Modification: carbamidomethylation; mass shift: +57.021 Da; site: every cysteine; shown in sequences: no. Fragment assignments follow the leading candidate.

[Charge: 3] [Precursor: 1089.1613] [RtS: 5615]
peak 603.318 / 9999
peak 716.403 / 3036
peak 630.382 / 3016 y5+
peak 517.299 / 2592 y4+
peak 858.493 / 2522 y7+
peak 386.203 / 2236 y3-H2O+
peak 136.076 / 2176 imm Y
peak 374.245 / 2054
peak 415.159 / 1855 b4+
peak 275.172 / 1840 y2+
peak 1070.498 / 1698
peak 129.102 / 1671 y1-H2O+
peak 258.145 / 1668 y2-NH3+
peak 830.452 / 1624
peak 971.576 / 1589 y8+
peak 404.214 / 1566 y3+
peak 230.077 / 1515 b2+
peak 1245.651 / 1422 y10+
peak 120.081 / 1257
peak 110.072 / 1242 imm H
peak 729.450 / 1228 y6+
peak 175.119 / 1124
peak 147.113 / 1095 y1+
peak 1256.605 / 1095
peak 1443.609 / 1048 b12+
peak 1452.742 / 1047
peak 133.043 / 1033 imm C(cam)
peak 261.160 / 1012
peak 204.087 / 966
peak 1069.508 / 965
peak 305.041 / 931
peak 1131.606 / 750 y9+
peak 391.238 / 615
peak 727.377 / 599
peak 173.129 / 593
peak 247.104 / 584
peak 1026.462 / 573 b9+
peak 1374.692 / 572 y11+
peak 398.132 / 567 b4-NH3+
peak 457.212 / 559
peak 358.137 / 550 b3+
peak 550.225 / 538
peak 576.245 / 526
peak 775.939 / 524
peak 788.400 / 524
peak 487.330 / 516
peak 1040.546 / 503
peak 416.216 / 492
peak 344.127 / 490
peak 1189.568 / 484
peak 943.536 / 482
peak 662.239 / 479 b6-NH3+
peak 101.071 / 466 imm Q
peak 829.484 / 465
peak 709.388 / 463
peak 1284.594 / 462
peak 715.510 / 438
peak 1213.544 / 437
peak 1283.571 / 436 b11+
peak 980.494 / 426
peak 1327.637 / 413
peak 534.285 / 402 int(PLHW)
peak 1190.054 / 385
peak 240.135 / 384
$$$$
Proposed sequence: DNQGYTPLHWACYNGNENCIEVLLEQK - very high, 99%
Modifications: only the fixed ones
Chemical formula: C141H209N39O47S2
Calculated monoisotopic mass: 3264.4604 Da
Bond coverage: 17 of 26
Protein: Serine/threonine-protein phosphatase 6 regulatory ankyrin repeat subunit B (ANKRD44, Q8N8A2)
Neutral mass: 3264.462 Da

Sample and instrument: Sample organism: Homo sapiens. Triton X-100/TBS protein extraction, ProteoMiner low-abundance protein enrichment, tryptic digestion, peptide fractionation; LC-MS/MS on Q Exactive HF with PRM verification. Recorded for this sample: material: kidney tissue; method: LC-MS/MS, Q Exactive HF. Peptides were generated by digestion with trypsin. The fragmentation method was HCD.